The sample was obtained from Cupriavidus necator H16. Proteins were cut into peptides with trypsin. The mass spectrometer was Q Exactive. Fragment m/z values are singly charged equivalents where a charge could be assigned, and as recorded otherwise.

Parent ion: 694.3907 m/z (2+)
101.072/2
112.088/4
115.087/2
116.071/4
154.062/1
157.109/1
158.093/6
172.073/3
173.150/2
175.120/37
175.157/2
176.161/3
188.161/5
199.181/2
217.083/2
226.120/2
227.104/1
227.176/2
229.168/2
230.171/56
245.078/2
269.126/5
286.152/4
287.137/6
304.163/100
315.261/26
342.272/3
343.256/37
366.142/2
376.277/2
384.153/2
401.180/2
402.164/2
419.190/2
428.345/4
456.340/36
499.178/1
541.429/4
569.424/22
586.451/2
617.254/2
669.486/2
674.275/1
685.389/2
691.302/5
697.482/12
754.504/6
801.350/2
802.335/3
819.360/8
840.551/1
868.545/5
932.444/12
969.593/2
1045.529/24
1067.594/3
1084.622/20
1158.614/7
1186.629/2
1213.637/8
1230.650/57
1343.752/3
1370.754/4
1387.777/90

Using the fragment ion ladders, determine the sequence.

Precursor m/z = 694.3907, charge = 2+, neutral mass = 1386.767 Da.

The y ladder begins at 19.018 (water plus a proton) and is read from the C-terminus:
y1 175.120: +156.102 = R
y2 304.163: +129.043 = E
y3 419.190: +115.027 = D
y 691.302: +272.112 = a gap (residues unknown)
y 819.360: +128.058 = Q
y 932.444: +113.084 = L/I
y 1045.529: +113.085 = L/I
What is left from the last y ion to MH+: 342.25 = L/I with the terminal +229.16

From the N-terminus, the b series, with one proton (1.007) as its origin:
b1 343.256: +342.249 = L/I with the terminal +229.16
b2 456.340: +113.084 = L/I
b3 569.424: +113.084 = L/I
b4 697.482: +128.058 = Q
b5 754.504: +57.022 = G
b6 868.545: +114.041 = N
b7 969.593: +101.048 = T
b8 1084.622: +115.029 = D
Remainder from the last b ion to MH+ minus water: 285.14 = a gap consistent with E + R, or V + W

We match the spectrum to [+229.1629]-ILIQGNTDER, calculated mass 1386.767 Da. The mass differences alone cannot distinguish L from I.

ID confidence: secure
Explained peaks: 304.163 -> y2; 1387.777 -> p; 230.171 -> intact tag; 175.120 -> y1; 343.256 -> b1; 456.340 -> b2; 315.261 -> a1; 1045.529 -> y9; 569.424 -> b3; 1084.622 -> b8; 697.482 -> b4; 932.444 -> y8; 819.360 -> y7; 287.137 -> y2-NH3; 158.093 -> y1-NH3; 754.504 -> b5; 691.302 -> y6; 868.545 -> b6; 541.429 -> a3; 286.152 -> y2-H2O; 112.088 -> imm. R-NH3; 428.345 -> a2; 802.335 -> y7-NH3; 172.073 -> int. GN; 1067.594 -> b8-NH3; 402.164 -> y3-NH3; 669.486 -> a4; 969.593 -> b7; 199.181 -> int. LI-CO; 101.072 -> imm. Q; 217.083 -> int. TD; 685.389 -> p-H2O^2; 245.078 -> int. DE; 227.176 -> int. LI; 617.254 -> y5-NH3; 419.190 -> y3; 401.180 -> y3-H2O; 801.350 -> y7-H2O; 674.275 -> y6-NH3; 840.551 -> a6; 157.109 -> y1-H2O